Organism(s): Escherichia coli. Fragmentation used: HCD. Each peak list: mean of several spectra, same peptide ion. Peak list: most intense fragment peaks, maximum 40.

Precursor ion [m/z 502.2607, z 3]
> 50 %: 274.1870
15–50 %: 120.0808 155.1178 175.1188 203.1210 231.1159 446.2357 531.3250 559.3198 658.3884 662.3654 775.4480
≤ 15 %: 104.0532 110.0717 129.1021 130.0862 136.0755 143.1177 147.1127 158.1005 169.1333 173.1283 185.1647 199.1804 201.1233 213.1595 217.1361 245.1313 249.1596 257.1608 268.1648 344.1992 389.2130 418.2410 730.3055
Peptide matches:
1. VMIDDSSVVIGDVR (99%)
Theoretical neutral mass: 1503.7603 Da
Protein: Protein YrdA (yrdA, P0A9W9)
Position in protein: 19-32
Taxon: Escherichia coli
Order not shown by the fragments: V1-M2, D4-V8
Annotated peaks: y2 (274.1870), a2 (203.1210), y4 (446.2357), y5 (559.3198), b2 (231.1159), y6 (658.3884), y1 (175.1188), internal VI-CO (185.1647), b3 (344.1992), internal MI-CO (217.1361), imm M (104.0532), internal MI (245.1313), y2-NH3 (257.1608), internal VI (213.1595), b7-H2O (730.3055), y3 (389.2130)